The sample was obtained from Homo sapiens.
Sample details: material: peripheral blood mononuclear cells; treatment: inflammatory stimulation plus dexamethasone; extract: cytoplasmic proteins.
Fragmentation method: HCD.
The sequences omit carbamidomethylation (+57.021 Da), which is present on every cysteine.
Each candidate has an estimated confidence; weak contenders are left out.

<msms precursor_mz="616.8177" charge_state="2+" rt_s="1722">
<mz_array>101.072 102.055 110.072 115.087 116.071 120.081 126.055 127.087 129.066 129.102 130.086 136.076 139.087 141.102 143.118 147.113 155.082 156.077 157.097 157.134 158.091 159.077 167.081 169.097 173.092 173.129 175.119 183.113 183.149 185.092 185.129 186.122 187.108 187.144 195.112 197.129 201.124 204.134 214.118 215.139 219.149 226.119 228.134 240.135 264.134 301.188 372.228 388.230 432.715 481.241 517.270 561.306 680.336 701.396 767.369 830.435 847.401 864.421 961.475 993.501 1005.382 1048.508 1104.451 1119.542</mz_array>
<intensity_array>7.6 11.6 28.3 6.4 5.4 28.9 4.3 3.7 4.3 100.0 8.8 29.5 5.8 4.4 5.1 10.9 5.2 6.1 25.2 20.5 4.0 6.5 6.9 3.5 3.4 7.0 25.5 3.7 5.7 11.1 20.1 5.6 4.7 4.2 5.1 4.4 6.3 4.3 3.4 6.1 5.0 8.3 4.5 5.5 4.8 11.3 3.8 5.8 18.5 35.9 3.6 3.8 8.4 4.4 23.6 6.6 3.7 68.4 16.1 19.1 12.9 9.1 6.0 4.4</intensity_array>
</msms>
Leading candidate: IASPPSYENVR
Estimated confidence: very strong
Elemental formula: C54H85N15O18
Mass error: +0.9 ppm
Matched intensity: 41%
Cleavages seen: 9 of 10
Protein match: Rho-related GTP-binding protein RhoG (RHOG, P84095)
Residues whose order the peaks leave open: N9-V10
Assignments: y1 at 175.119; y3 at 388.230; y4 at 517.270; y5 at 680.336; y6 at 767.369; y7 at 864.421; y7^2 at 432.715; y8 at 961.475; y8^2 at 481.241; y9 at 1048.508; y10 at 1119.542; b2 at 185.129; y1-NH3 at 158.091; y7-NH3 at 847.401; a2 at 157.134; immonium E at 102.055; immonium Y at 136.076